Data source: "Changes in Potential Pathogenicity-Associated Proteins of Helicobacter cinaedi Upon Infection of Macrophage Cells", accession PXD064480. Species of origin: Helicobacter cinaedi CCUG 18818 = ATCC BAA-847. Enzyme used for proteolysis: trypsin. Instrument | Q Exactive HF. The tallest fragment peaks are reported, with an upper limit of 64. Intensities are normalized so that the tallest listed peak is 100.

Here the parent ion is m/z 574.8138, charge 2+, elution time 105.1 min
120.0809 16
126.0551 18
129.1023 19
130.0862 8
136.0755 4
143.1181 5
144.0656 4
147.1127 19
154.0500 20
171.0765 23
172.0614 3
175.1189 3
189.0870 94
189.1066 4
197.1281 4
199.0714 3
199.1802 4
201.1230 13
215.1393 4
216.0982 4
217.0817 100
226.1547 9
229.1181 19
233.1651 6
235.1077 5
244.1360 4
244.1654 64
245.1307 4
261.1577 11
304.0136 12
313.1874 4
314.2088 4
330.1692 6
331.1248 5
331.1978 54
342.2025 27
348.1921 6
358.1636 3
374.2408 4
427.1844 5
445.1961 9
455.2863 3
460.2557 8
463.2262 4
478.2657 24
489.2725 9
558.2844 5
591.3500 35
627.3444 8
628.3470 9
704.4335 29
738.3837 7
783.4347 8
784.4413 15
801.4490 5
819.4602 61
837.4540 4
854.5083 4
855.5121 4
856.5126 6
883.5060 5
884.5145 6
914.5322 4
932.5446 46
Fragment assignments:
120.0809,F immonium
129.1023,y1-H2O
130.0862,y1-NH3
147.1127,y1
189.0870,a2
199.0714,b2-H2O
201.1230,int(ID-CO)
217.0817,b2
226.1547,y2-H2O
229.1181,int(ID)
233.1651,int(LF-CO)
235.1077,int(FS)
244.1654,y2
261.1577,int(LF)
313.1874,y3-H2O
330.1692,b3
331.1978,y3
342.2025,int(IDI)
348.1921,int(LFS)
358.1636,int(EID)
374.2408,int(ILF)
427.1844,b4-H2O
445.1961,b4
455.2863,int(IDIL)
460.2557,y4-H2O
478.2657,y4
489.2725,int(DILF)
591.3500,y5
704.4335,y6
801.4490,y7-H2O
819.4602,y7
914.5322,y8-H2O
932.5446,y8
Peptide: SEIDILFSPK [99%]
Chemical formula: C53H85N11O17 | Calculated mass: 1147.6125 Da | Precursor mass error: +0.5 ppm | Bonds covered: 8 of 9 | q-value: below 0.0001 | Protein match: site-specific DNA-methyltransferase (adenine-specific) (HCBAA847_2191, A0AAI8MQA0) | Organism: Helicobacter cinaedi | Measured neutral mass: 1147.613 Da | Order taken from the database: S1-E2